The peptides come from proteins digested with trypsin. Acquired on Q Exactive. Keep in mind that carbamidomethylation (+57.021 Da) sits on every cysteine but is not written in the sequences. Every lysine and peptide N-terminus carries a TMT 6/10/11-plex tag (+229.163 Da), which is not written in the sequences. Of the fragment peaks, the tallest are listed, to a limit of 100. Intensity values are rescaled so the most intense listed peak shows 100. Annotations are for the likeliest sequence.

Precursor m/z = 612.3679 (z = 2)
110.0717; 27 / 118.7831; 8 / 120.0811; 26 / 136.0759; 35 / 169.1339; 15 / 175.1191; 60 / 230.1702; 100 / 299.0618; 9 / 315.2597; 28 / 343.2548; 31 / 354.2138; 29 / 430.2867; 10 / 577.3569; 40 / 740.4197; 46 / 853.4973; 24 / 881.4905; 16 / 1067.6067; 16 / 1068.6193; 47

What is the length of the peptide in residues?
8 residues.

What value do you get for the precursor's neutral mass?
Multiplying (m/z − 1.00728) by 2 gives a neutral mass of 1222.721 Da.

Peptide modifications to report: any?
No, none to report.

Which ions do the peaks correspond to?
175.1191 -> y1+ +R | 881.4905 -> y7+ | 343.2548 -> b1+ +I | 430.2867 -> b2+ +S | 577.3569 -> b3+ +F | 740.4197 -> b4+ +Y | 853.4973 -> b5+ +L | 354.2138 -> y3-NH3+ | 315.2597 -> a1+ | 120.0811 -> Imm-F | 136.0759 -> Imm-Y | 230.1702 -> whole tag

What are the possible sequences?
ISFYLPVR - near certain

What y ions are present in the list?
y1 and y7.